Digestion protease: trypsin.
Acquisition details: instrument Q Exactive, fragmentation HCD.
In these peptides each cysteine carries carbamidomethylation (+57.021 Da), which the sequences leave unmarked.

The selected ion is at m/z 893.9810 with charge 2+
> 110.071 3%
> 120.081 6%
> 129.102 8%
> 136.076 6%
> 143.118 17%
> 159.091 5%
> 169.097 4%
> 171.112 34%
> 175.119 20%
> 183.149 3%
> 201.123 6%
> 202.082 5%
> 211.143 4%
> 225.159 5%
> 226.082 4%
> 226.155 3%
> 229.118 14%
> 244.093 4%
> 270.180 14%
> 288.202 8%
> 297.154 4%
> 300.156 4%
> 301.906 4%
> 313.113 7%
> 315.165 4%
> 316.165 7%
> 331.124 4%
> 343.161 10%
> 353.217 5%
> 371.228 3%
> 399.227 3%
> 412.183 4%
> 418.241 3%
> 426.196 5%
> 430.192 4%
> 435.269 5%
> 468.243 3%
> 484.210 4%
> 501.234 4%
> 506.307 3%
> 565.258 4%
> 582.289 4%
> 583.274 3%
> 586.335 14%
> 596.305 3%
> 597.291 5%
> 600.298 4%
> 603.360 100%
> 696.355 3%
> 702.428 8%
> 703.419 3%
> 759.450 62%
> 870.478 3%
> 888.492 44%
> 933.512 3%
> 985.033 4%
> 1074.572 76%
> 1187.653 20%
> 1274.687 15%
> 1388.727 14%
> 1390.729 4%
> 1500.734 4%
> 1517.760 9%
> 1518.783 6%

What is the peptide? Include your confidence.
AVVENSLWEGVPAFLR
Estimated probability: 99%
Not ruled out: none

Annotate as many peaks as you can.
175.119: y1
288.202: y2
435.269: y3
506.307: y4
603.360: y5
702.428: y6
759.450: y7
888.492: y8
1074.572: y9
1187.653: y10
1274.687: y11
1388.727: y12
1517.760: y13
171.112: b2
270.180: b3
399.227: b4
600.298: b6
418.241: y3-NH3
586.335: y5-NH3
870.478: y8-H2O
1500.734: y13-NH3
582.289: b6-H2O
583.274: b6-NH3
696.355: b7-NH3
143.118: a2
371.228: a4
169.097: int(PA)
201.123: int(SL)
202.082: int(NS)
226.082: int(EN-H2O)
229.118: int(VE)
244.093: int(EN)
297.154: int(NSL-H2O)
313.113: int(ENS-H2O)
315.165: int(NSL)
316.165: int(PAF)
331.124: int(ENS)
343.161: int(VEN)
430.192: int(VENS)
120.081: imm F
159.091: imm W

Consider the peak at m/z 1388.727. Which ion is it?
The ion y12 accounts for m/z 1388.727: the last 12 residues (NSLWEGVPAFLR), charge 1+.

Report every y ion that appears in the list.
y1, y2, y3, y4, y5, y6, y7, y8, y9, y10, y11, y12 and y13.